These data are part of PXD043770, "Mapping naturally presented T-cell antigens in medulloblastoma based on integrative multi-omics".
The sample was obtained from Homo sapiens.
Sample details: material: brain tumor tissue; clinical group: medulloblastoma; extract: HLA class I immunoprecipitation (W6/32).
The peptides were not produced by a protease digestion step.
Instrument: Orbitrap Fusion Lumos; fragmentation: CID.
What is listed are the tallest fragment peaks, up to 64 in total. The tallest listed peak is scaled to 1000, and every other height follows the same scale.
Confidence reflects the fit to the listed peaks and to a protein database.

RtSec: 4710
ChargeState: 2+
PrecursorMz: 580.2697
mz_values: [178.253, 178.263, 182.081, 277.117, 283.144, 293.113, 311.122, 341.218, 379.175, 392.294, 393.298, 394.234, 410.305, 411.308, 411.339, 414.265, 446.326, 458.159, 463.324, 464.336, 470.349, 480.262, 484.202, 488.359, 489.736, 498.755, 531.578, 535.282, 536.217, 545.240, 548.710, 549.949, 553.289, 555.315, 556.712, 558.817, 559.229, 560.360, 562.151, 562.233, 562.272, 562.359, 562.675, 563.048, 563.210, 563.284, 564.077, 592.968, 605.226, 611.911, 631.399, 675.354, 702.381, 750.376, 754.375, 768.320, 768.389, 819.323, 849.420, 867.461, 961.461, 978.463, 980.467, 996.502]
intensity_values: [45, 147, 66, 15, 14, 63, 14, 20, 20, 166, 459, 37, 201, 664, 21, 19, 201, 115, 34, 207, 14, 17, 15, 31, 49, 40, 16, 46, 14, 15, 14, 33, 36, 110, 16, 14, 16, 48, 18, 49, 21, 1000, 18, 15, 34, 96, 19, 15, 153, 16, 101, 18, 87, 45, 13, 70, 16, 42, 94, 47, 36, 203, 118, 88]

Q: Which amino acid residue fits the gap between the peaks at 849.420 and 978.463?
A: A residue mass of 129.043, that of glutamate (E), matches the observed gap of 129.043.

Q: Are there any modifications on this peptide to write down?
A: Yes, report oxidation on M7.

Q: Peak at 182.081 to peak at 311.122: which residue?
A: The match is glutamate (E): gap 129.041, residue mass 129.043.

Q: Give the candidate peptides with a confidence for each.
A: QIVDVFM(ox)EY (very high)

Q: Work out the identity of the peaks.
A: y1 182.081, y2 311.122, y3 458.159, y4 605.226, y6 819.323, b3 341.218, b5 555.315, b6 702.381, b7 849.420, b8 978.463, y2-H2O 293.113

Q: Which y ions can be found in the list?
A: y1, y2, y3, y4 and y6.

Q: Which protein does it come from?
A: Clathrin heavy chain 1 (CLTC, Q00610), residues 548 to 556.

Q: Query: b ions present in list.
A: b3, b5, b6, b7 and b8.